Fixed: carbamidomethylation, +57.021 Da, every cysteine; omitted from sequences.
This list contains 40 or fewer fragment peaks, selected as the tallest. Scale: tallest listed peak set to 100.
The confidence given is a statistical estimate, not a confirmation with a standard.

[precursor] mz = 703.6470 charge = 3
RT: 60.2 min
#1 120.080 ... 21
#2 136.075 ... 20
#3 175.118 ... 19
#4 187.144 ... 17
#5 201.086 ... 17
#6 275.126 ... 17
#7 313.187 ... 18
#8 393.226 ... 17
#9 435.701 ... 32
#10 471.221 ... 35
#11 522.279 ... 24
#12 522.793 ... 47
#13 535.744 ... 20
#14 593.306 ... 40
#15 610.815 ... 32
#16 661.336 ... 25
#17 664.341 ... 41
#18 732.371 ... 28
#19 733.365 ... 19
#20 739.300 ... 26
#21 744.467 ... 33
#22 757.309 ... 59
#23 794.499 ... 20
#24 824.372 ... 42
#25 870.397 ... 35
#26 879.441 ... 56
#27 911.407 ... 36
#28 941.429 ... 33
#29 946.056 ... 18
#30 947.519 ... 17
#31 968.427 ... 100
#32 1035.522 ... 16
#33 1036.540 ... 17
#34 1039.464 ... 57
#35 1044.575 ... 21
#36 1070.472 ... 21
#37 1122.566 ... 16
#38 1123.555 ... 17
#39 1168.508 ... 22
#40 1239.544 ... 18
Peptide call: HHSMTYLAEAGSCAAEFAR
Confidence in the match: almost certain, 99%
Other possibilities: -
Modifications: only the fixed ones
Formula: C89H133N27O29S2
Calculated monoisotopic mass: 2107.9204 Da
Mass error: -0.6 ppm
Backbone bonds with an ion: 12 of 18
From protein: Uncharacterized protein (TGME49_309600, A0A125YR84)
Measured neutral mass: 2107.919 Da
Fragment assignments: immonium F at 120.080; immonium Y at 136.075; y1 at 175.118; int AE at 201.086; b2 at 275.126; y3 at 393.226; b7++ at 435.701; b8++ at 471.221; b9++ at 535.744; y5 at 593.306; y6 at 664.341; b6-H2O at 739.300; b6 at 757.309; y7 at 824.372; b7 at 870.397; y8 at 911.407; b8 at 941.429; y9 at 968.427; y10 at 1039.464; b9 at 1070.472; y11 at 1168.508; y12 at 1239.544
Probably mixed in: ADPSGVFAGPCSLK [z=2] - y6 at 661.336; y7 at 732.371; y8 at 879.441; y11 at 1122.566

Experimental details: The sample originates from Toxoplasma gondii ME49. Sample details: strain: ME49; extract: in-gel tryptic digest. The protease here was trypsin. What were the spectra measured on? Orbitrap Eclipse.